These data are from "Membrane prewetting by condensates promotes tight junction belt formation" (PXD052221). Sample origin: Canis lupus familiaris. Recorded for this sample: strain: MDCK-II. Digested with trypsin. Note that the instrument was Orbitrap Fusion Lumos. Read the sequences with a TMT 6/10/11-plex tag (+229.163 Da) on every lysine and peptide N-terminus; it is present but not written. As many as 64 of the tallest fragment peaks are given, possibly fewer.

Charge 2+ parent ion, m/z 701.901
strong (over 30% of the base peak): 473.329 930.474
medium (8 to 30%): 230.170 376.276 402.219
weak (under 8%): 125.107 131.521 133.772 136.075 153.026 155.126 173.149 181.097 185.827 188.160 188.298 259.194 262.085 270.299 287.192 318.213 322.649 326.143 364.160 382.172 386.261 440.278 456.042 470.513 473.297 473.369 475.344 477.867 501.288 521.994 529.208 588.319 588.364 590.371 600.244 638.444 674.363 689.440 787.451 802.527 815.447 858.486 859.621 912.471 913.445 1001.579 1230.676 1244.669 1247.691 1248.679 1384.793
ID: GDVSNLDPK
Assignment confidence: 0.99
Modified residues: only the fixed ones; Formula: C55[13C]8H105N13[15N]2O20; Theoretical neutral mass: 1401.7869 Da
Annotated peaks:
mz,ion
473.329,y2
930.474,b7
230.170,whole tag
402.219,b2
376.276,y1
501.288,b3
815.447,b6
787.451,a6
588.319,b4
473.297,a3
913.445,b7-NH3
1001.579,y7
287.192,b1
912.471,b7-H2O
259.194,a1